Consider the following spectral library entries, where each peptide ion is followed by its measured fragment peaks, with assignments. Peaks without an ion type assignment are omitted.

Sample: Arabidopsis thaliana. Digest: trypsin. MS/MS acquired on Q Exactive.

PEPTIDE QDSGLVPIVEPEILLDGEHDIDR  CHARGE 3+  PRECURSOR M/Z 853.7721
- 1521.76   100 = y13
- 980.51   40 = y17^2+
- 1650.80   25 = y14
- 1069.49   20 = y9
- 1182.58   19 = y10
- 841.39   16 = y7
- 1960.03   15 = y17
- 761.38   15 = y13^2+
- 1749.87   15 = y15
- 956.41   13 = y8
- 439.25   11 = internal-PIVE
- 1295.66   8 = y11
- 875.44   7 = y15^2+
- 825.90   6 = y14^2+
- 582.30   5 = b6-H2O
- 371.12   5 = b4-NH3
- 501.23   4 = b5
- 655.31   4 = y5
- 816.89   4 = y14-H2O^2+
- 1424.68   3 = y12
- 572.31   2 = a6
- 665.35   2 = internal-PIVEPE
- 891.51   2 = b9-H2O
- 600.30   2 = b6
- 518.26   1 = y4
- 1021.50   1 = b10-NH3
- 591.79   1 = y10^2+
Confidence in the match: firm